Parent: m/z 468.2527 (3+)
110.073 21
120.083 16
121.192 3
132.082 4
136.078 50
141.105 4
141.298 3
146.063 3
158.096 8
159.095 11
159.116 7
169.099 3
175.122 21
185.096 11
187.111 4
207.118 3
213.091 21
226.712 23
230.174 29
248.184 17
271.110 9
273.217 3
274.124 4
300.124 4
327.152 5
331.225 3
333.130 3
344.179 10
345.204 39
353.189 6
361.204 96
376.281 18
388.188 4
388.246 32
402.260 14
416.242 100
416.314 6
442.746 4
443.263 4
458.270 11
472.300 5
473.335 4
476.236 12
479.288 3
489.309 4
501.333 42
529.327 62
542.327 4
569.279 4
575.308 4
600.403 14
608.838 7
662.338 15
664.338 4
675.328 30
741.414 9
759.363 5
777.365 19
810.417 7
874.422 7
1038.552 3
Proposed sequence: [TMT6plex]-DALPDSVDWR
Assignment confidence: 0.99
Alternative assignments: n/a
Modified residues: a TMT 6/10/11-plex tag on the N-terminus
Explained intensity: 63%
Precursor neutral mass: 1401.736 Da
Termini: one end was not made by the enzyme
Order taken from the database: none
Ion assignments: b2 = 416.242 | y2 = 361.204 | b3 = 529.327 | a3 = 501.333 | b1 = 345.204 | a2 = 388.246 | cleaved tag = 230.174 | y1 = 175.122 | internal PD = 213.091 | y6 = 777.365 | y5 = 662.338 | y3 = 476.236 | immonium W = 159.095 | internal PD-CO = 185.096 | y2-NH3 = 344.179 | b5 = 741.414 | y1-NH3 = 158.096 | internal SV-CO = 159.116 | y7 = 874.422 | y6-H2O = 759.363 | internal PDS = 300.124 | y4 = 575.308 | internal SV = 187.111 | internal SV-H2O = 169.099

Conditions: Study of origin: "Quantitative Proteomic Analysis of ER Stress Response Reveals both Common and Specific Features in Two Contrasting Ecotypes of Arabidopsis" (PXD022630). The material is from Arabidopsis thaliana. Conditions of this sample: material: whole seedlings. Enzyme used for proteolysis: trypsin. Instrument: Q Exactive (fragmentation by HCD).